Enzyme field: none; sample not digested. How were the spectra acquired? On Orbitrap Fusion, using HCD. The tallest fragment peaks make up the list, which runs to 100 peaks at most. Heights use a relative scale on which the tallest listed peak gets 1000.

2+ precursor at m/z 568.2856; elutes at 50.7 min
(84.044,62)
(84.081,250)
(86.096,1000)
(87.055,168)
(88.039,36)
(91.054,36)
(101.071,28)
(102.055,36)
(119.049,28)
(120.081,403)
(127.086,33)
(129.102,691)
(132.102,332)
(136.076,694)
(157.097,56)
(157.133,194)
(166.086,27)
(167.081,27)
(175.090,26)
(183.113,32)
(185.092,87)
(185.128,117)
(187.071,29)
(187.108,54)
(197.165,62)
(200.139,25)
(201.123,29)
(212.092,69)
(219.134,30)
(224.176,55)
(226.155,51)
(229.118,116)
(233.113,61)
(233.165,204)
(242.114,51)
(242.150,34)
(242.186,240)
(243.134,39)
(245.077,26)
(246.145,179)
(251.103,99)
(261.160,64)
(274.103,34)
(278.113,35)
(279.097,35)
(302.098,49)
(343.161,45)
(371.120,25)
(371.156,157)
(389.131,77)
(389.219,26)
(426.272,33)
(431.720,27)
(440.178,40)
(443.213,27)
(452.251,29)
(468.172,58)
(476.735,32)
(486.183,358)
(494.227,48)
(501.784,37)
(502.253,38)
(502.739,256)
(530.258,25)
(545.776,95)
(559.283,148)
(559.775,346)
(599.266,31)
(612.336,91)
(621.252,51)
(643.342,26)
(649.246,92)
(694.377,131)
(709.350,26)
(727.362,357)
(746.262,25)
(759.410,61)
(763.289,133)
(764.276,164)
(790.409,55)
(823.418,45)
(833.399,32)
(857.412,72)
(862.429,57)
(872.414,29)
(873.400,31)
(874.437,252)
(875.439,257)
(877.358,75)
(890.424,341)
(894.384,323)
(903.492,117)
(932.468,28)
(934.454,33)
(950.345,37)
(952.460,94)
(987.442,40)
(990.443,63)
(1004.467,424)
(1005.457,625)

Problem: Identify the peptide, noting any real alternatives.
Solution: KLPSGEDYNL (99%)

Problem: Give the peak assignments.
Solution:
132.102 → y1+
246.145 → y2+
894.384 → y8+
242.186 → b2+
426.272 → b4+
242.150 → b5++
612.336 → b6+
727.362 → b7+
890.424 → b8+
1004.467 → b9+
502.739 → b9++
229.118 → y2-NH3+
877.358 → y8-NH3+
990.443 → y9-NH3+
224.176 → b2-H2O+
709.350 → b7-H2O+
872.414 → b8-H2O+
873.400 → b8-NH3+
987.442 → b9-NH3+
494.227 → b9-NH3++
862.429 → a8+
559.283 → precursor-H2O++
559.775 → precursor-NH3++
157.097 → internal-PS-CO
167.081 → internal-PS-H2O
185.092 → internal-PS
187.071 → internal-GE
242.114 → internal-PSG
245.077 → internal-ED
251.103 → internal-DY-CO
274.103 → internal-SGE
278.113 → internal-YN
279.097 → internal-DY
302.098 → internal-GED
371.156 → internal-PSGE
389.131 → internal-SGED
486.183 → internal-PSGED
649.246 → internal-PSGEDY
84.044 → E-H2O immonium
84.081 → K-NH3 immonium
86.096 → L/I immonium
87.055 → N immonium
88.039 → D immonium
102.055 → E immonium
136.076 → Y immonium

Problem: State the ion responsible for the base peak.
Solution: Peak at m/z 86.096, assigned L/I immonium: the immonium ion of leucine or isoleucine.

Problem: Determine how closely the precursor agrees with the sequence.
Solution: m/z (calc) = 568.2851; error = +0.8 ppm.